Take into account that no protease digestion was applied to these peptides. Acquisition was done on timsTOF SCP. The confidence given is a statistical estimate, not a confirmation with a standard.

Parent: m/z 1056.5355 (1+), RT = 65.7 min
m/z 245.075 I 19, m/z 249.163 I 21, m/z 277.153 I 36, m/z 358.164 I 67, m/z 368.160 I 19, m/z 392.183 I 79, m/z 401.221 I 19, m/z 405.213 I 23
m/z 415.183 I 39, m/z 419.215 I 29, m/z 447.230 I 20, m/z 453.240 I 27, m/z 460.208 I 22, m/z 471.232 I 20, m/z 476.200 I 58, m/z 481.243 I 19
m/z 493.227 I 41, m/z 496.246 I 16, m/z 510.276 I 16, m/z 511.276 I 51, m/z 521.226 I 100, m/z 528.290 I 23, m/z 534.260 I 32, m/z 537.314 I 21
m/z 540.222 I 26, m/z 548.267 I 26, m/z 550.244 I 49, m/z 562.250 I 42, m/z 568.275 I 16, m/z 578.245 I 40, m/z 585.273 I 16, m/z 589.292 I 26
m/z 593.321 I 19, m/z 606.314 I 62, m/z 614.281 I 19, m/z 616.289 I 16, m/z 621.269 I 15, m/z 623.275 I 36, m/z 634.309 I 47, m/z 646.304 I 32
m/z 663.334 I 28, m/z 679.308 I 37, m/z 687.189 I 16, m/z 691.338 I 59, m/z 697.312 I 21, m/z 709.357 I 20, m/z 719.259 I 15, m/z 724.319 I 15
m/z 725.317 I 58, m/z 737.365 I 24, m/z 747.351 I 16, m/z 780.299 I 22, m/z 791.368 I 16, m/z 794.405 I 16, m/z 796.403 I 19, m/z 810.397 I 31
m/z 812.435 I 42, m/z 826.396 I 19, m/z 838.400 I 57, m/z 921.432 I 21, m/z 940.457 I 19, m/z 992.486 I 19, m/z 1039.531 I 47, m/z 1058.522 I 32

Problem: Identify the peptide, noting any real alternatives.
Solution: YLDELGFTV
Confidence: 99%

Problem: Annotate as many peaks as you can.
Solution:
m/z 521.23: b_4
m/z 392.18: b_3
m/z 358.16: int LDE
m/z 606.31: a_5
m/z 691.34: b_6
m/z 838.40: b_7
m/z 634.31: b_5
m/z 493.23: a_4
m/z 415.18: int DELG
m/z 277.15: b_2
m/z 810.40: a_7
m/z 663.33: a_6
m/z 405.21: y_4-H2O
m/z 249.16: a_2
m/z 921.43: b_8-H2O
m/z 447.23: int ELGF

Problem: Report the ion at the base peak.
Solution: Ion: b_4. m/z: 521.226. Corresponds to the first 4 residues (YLDE), charge 1+.

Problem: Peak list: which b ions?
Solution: b2, b3, b4, b5, b6 and b7.